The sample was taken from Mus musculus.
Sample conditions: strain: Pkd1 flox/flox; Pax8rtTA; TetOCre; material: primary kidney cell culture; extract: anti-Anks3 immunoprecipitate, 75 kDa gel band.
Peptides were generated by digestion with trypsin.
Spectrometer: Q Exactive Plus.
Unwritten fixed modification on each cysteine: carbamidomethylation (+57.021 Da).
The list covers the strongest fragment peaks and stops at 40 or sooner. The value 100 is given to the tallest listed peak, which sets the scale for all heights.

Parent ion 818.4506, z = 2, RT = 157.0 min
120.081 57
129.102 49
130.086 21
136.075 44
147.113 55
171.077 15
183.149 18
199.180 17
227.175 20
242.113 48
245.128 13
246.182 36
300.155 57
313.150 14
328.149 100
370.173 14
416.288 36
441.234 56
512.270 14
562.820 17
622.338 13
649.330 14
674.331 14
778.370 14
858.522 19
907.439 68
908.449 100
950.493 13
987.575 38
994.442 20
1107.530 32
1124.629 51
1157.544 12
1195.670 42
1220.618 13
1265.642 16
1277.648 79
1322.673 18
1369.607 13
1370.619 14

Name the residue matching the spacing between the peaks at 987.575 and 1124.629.
They sit 137.054 apart, and that matches histidine (H) (residue mass 137.059).

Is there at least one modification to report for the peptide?
Modified: yes (acetylation on the N-terminus).

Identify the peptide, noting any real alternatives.
(ac)-GDILAHESELLGLVK (prob. 99%)

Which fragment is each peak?
147.113  y1
246.182  y2
416.288  y4
858.522  y8
987.575  y9
1124.629  y10
562.820  y10++
1195.670  y11
328.149  b3
441.234  b4
512.270  b5
649.330  b6
778.370  b7
994.442  b9
1107.530  b10
1220.618  b11
1277.648  b12
129.102  y1-H2O
130.086  y1-NH3
300.155  a3
199.180  int IL-CO
227.175  int IL